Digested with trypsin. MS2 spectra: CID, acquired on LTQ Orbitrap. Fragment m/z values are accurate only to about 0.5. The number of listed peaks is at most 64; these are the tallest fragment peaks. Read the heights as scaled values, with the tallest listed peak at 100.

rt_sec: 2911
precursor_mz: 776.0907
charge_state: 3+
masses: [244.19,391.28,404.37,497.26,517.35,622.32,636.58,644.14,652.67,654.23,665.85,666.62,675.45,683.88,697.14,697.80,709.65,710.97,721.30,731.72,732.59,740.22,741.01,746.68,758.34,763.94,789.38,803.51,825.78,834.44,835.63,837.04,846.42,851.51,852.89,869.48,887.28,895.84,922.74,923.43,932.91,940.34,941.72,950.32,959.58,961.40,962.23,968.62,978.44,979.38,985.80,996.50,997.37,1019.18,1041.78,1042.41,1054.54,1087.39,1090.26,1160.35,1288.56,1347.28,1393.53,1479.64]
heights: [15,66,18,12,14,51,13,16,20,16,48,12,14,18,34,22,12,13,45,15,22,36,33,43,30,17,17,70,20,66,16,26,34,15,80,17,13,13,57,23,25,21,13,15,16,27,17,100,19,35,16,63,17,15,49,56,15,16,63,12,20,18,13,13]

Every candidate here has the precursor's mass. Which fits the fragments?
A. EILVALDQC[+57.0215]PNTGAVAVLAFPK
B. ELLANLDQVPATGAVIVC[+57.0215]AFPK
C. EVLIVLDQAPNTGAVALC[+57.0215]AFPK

Best fit: B
Matched fragment ions of the b and y series: 4 for A, 13 for B and 5 for C.

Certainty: near certain, 99%
Peak labels: 244.19 -> y2, 391.28 -> y3, 622.32 -> y5, 721.30 -> y6, 834.44 -> y7, 665.85 -> y13++, 837.04 -> y16++, 950.32 -> y18++, 654.23 -> b6, 996.50 -> b9, 697.14 -> b14++, 746.68 -> b15++, 803.51 -> b16++, 852.89 -> b17++, 932.91 -> b18++, 968.62 -> b19++, 941.72 -> y18-H2O++, 978.44 -> b9-H2O, 959.58 -> b19-H2O++, 869.48 -> a8, 1042.41 -> y20++ or b20++, 1090.26 -> y21-H2O++ or b21++, 835.63 -> y7 isotope, 997.37 -> b9 isotope